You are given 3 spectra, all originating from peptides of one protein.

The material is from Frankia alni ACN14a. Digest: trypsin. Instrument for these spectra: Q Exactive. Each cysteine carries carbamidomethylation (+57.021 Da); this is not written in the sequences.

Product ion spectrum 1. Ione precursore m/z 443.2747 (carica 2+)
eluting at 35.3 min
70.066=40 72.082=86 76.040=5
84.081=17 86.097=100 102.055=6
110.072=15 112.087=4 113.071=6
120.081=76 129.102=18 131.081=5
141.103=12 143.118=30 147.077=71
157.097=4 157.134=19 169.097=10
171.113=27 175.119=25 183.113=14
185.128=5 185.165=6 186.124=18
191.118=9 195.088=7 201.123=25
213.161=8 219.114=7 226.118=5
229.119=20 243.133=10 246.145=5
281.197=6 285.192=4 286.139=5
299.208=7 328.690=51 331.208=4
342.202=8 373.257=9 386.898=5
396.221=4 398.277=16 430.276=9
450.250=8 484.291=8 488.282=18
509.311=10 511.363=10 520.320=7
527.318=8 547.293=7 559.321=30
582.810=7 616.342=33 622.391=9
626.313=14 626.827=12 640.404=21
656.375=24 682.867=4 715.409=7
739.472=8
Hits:
  GKIVIEVAG | 99%
Marked peaks: y1 at 76.040, y2 at 147.077, y3 at 246.145, b2 at 186.124, b3 at 299.208, b4 at 398.277, b5 at 511.363, b6 at 640.404, b7 at 739.472, b2-NH3 at 169.097, b3-H2O at 281.197, b6-H2O at 622.391, internal VIE at 342.202, Imm-V at 72.082, Imm-K-NH3 at 84.081, Imm-L/I at 86.097, Imm-E at 102.055
Further peaks fit a co-eluting peptide: GLVGEVVGR/2 at m/z 443.26, with b2 at 171.113, y1 at 175.119, y3 at 331.208, y4 at 430.276, y5 at 559.321, y6 at 616.342, y7 at 715.409

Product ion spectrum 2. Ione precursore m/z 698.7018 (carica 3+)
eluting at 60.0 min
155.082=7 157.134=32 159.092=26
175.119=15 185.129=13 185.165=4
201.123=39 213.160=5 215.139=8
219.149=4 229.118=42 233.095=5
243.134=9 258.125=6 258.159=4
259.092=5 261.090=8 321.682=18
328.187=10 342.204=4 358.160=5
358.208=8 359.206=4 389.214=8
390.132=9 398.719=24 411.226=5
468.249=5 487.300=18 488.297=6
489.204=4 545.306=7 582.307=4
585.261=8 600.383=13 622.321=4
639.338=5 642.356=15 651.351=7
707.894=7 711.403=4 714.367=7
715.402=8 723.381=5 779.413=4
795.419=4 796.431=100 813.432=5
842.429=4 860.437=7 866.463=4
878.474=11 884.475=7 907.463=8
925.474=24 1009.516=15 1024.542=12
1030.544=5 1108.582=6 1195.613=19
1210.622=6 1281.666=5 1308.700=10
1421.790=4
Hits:
  DLVESLGVAWVEPGPGVVDR | 99%
Marked peaks: y1 at 175.119, y3 at 389.214, y5 at 545.306, y6 at 642.356, y6²⁺ at 321.682, y8 at 796.431, y8²⁺ at 398.719, y9 at 925.474, y10 at 1024.542, y11 at 1210.622, y12 at 1281.666, b2 at 229.118, b3 at 328.187, b7 at 714.367, b8 at 813.432, b9 at 884.475, y9-H2O at 907.463, b6-H2O at 639.338, b8-H2O at 795.419, b9-H2O at 866.463, a2 at 201.123, internal PG at 155.082, internal LV-CO at 185.165, internal LV at 213.160, internal AW at 258.125, internal LVE at 342.204, internal PGVVD at 468.249, Imm-W at 159.092

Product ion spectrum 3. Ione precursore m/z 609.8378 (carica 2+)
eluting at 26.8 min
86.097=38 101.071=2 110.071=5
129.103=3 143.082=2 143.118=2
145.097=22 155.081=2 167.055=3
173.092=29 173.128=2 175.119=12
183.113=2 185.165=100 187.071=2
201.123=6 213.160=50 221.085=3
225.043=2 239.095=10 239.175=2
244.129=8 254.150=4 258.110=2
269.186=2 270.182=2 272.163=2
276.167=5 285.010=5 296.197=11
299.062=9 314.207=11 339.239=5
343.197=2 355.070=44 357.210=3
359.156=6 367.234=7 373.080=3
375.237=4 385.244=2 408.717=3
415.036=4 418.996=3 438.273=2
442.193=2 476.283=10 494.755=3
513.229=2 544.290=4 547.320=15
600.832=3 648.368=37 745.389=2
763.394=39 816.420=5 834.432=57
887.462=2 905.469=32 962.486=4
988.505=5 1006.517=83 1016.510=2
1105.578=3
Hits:
  LVTAADTATVTR | 99%
Marked peaks: y1 at 175.119, y2 at 276.167, y3 at 375.237, y4 at 476.283, y5 at 547.320, y6 at 648.368, y7 at 763.394, y8 at 834.432, y9 at 905.469, y10 at 1006.517, y11 at 1105.578, b2 at 213.160, b3 at 314.207, b4 at 385.244, y7-H2O at 745.389, y8-H2O at 816.420, y8-H2O²⁺ at 408.717, y9-H2O at 887.462, y10-H2O at 988.505, y10-H2O²⁺ at 494.755, y11-H2O²⁺ at 544.290, b3-H2O at 296.197, b4-H2O at 367.234, b5-H2O at 438.273, a2 at 185.165, p-H2O²⁺ at 600.832, internal AA at 143.082, internal TA-CO at 145.097, internal TA-H2O at 155.081, internal TA at 173.092, internal VT-CO at 173.128, internal VT-H2O at 183.113, internal AD at 187.071, internal VT at 201.123, internal TAA at 244.129, internal VTA-H2O at 254.150, internal AAD at 258.110, internal VTA at 272.163, internal VTAA at 343.197, internal TAAD at 359.156, Imm-L/I at 86.097

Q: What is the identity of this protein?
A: Zinc-binding NADP-dependent dehydrogenase (FRAAL4847, Q0RGA1).

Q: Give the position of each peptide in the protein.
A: DLVESLGVAWVEPGPGVVDR (187-206), LVTAADTATVTR (249-260), GKIVIEVAG (314-322).

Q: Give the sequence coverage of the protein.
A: They account for 41 of the protein's 322 residues (13%).